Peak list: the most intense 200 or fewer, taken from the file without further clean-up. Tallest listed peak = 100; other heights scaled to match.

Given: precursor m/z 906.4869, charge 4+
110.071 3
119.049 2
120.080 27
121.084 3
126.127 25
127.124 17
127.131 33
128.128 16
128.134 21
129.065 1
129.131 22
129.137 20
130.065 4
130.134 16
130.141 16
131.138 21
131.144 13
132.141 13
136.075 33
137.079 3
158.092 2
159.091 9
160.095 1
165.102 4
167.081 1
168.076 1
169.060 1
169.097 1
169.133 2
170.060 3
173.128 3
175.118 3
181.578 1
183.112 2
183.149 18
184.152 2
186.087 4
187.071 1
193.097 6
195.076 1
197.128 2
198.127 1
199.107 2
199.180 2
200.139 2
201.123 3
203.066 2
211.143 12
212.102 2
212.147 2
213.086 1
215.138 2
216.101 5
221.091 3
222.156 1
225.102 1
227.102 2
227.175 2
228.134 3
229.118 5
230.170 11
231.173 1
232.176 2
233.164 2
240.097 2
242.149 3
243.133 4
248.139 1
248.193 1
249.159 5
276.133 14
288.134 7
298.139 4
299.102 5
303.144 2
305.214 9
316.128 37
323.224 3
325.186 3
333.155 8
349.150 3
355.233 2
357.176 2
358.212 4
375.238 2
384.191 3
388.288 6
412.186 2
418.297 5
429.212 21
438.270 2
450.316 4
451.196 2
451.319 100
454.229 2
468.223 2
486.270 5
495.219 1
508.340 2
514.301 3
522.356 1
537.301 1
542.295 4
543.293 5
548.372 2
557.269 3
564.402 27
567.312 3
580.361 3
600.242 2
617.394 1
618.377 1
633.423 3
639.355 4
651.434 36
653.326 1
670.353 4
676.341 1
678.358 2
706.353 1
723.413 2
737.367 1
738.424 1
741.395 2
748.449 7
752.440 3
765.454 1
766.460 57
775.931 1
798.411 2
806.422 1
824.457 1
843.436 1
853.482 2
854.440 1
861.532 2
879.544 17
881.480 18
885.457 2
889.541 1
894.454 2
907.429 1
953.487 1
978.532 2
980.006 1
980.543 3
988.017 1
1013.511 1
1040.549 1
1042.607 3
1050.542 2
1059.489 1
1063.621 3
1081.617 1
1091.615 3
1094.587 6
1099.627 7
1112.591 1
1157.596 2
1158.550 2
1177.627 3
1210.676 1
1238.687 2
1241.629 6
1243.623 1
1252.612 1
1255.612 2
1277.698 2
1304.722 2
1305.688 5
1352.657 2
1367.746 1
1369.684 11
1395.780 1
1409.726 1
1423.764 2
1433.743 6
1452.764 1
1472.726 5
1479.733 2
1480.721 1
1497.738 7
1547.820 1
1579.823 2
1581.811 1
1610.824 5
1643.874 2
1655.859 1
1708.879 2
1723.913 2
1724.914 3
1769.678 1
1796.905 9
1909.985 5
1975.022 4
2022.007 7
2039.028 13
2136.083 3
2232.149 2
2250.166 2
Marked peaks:
| m/z | ion |
|---|---|
| 120.080 | imm. F |
| 121.084 | imm. F+i |
| 126.127 | tag reporter |
| 127.124 | tag reporter |
| 127.131 | tag reporter |
| 128.128 | tag reporter |
| 128.134 | tag reporter |
| 129.131 | tag reporter |
| 129.137 | tag reporter |
| 130.134 | tag reporter |
| 130.141 | tag reporter |
| 131.138 | tag reporter |
| 131.144 | tag reporter |
| 132.141 | tag reporter |
| 136.075 | imm. Y |
| 137.079 | imm. Y+i |
| 158.092 | internal QG-CO |
| 159.091 | imm. W |
| 160.095 | imm. W+i |
| 173.128 | internal SL-CO |
| 183.112 | internal SL-H2O |
| 183.149 | internal PI-CO |
| 184.152 | internal PI-CO+i |
| 186.087 | internal QG |
| 193.097 | internal GY-CO |
| 199.107 | internal EP-CO |
| 199.180 | internal LL-CO |
| 200.139 | internal IN-CO |
| 201.123 | internal SL |
| 203.066 | internal DS |
| 211.143 | internal PI |
| 212.147 | internal PI+i |
| 215.138 | internal EL-CO |
| 221.091 | internal GY |
| 227.102 | internal EP |
| 227.175 | internal LL |
| 228.134 | internal IN |
| 229.118 | internal ID |
| 242.149 | internal LQ |
| 243.133 | internal EL |
| 248.139 | internal FQ-CO |
| 276.133 | internal FQ |
| 288.134 | a2 |
| 305.214 | cleaved tag |
| 316.128 | b2 |
| 325.186 | internal PIN |
| 333.155 | internal FQG |
| 349.150 | internal QGY |
| 355.233 | internal LLQ |
| 357.176 | internal NLE |
| 358.212 | internal PIF |
| 429.212 | b3 |
| 438.270 | internal PINL |
| 451.319 | y1 |
| 454.229 | internal NLEP |
| 486.270 | internal PIFQ |
| 514.301 | a4 |
| 542.295 | b4 |
| 543.293 | internal PIFQG |
| 564.402 | y2 |
| 567.312 | internal PINLE |
| 633.423 | y3-H2O |
| 651.434 | y3 |
| 653.326 | b5-NH3 |
| 670.353 | b5 |
| 706.353 | internal PIFQGY |
| 748.449 | y4-H2O |
| 766.460 | y4 |
| 798.411 | b6 |
| 861.532 | y5-H2O |
| 879.544 | y5 |
| 1042.607 | y6 |
| 1059.489 | b8 |
| 1081.617 | y7-H2O |
| 1099.627 | y7 |
| 1158.550 | b9 |
| 1472.726 | b12 |
| 1796.905 | b15 |
| 1909.985 | b16 |
| 1975.022 | b17-CH4SO |
| 2022.007 | b17-NH3 |
| 2039.028 | b17 |
| 2136.083 | b18 |
| 2232.149 | b19-NH3 |
First choice: WELLQQM(+15.99)NVGTRPINLEPIFQGYIDSLK(+304.21) (98%)
Modifications: oxidation on M7 and a TMTpro tag on K28 | Theoretical neutral mass: 3621.9190 Da | Precursor error: -0.1 ppm | Intensity explained: 75% | Backbone bonds with an ion: 19 of 27 | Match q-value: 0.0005 | Protein: Keratin, type II cytoskeletal 2 epidermal (KRT2, P35908) | Observed mass: 3621.918 Da

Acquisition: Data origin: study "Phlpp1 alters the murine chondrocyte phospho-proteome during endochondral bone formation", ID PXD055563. Organism: Mus musculus. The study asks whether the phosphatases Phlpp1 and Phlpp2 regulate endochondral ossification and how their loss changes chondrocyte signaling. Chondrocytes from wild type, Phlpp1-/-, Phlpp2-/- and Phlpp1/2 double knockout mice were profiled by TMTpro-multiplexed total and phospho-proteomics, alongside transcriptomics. The sample: material: chondrocytes; extract: total protein (unenriched); fraction: 11. Enzymatic digestion was performed using trypsin. Note that the instrument was Orbitrap Fusion Lumos.